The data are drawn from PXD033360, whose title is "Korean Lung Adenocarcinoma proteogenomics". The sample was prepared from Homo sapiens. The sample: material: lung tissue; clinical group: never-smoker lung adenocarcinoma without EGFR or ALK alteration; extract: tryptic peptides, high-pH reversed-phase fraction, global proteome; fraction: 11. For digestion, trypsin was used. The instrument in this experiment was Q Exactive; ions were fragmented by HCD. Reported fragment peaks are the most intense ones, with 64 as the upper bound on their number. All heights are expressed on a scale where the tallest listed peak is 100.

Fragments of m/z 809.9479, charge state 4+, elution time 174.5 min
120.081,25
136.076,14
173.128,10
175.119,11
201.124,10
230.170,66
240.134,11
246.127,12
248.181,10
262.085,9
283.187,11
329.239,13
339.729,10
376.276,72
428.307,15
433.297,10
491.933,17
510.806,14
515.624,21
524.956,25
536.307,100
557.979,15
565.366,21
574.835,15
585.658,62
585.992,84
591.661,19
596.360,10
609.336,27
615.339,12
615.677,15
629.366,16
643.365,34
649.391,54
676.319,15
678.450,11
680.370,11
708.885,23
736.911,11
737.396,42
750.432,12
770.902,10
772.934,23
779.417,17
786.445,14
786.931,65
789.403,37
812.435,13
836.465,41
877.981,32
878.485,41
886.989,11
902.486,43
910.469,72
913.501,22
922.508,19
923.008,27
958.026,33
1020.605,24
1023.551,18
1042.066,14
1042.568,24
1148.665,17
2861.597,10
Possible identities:
1. (tmt)-VVHLLNDQHMGVVTAAVSLITC(cam)LC(cam)K(tmt)	99%
Elemental formula: C136[13C]8H244N36[15N]2O39S3; Neutral mass: 3235.762 Da; Order taken from the database: L5-D7, V17-L19, T21-C22
Ions assigned: 173.13 [int(VT-CO)] | 201.12 [int(VT)] | 230.17 [intact tag] | 262.09 [int(TC(cam))] | 283.19 [b3++] | 329.24 [b1] | 339.73 [b4++] | 376.28 [y1] | 428.31 [b2] | 491.93 [b11+++] | 510.81 [b7++] | 524.96 [b12+++] | 536.31 [y2] | 557.98 [b13+++] | 565.37 [b3] | 574.84 [b8++] | 591.66 [b14+++] | 615.34 [b15+++] | 615.68 [b15+++ 13C] | 643.37 [b9++] | 649.39 [y3] | 678.45 [b4] | 708.89 [b10++] | 737.40 [b11++] | 786.93 [b12++] | 836.47 [b13++] | 877.98 [b14-H2O++] | 878.49 [b14-H2O++ 13C] | 886.99 [b14++] | 910.47 [y5] | 913.50 [b15-H2O++] | 922.51 [b15++] | 923.01 [b15++ 13C] | 958.03 [b16++] | 1020.61 [b7] | 1023.55 [y6] | 1042.07 [b18-H2O++] | 1042.57 [b18-NH3++] | 1148.67 [b8]